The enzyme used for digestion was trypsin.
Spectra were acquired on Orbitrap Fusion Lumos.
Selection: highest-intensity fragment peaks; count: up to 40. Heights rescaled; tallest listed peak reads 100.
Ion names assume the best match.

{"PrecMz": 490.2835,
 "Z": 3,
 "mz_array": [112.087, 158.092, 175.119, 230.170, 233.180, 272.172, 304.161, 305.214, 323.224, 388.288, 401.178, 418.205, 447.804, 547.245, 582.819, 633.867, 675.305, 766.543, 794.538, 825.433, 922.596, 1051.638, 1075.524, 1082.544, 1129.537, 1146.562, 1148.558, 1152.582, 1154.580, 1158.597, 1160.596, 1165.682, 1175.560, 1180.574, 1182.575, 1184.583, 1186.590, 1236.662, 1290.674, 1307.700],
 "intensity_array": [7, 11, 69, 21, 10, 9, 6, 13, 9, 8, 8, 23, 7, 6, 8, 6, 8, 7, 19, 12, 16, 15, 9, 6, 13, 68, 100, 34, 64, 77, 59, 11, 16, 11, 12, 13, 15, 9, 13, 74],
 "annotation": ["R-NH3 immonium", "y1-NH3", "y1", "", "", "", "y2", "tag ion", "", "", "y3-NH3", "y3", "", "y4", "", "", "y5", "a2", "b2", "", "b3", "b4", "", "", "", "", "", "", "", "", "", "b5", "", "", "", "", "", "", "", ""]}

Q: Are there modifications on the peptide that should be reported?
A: Yes, record a TMTpro tag on the N-terminus and a TMTpro tag on K2.

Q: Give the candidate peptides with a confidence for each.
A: (+304.21)-GK(+304.21)QENER
ID confidence: 99%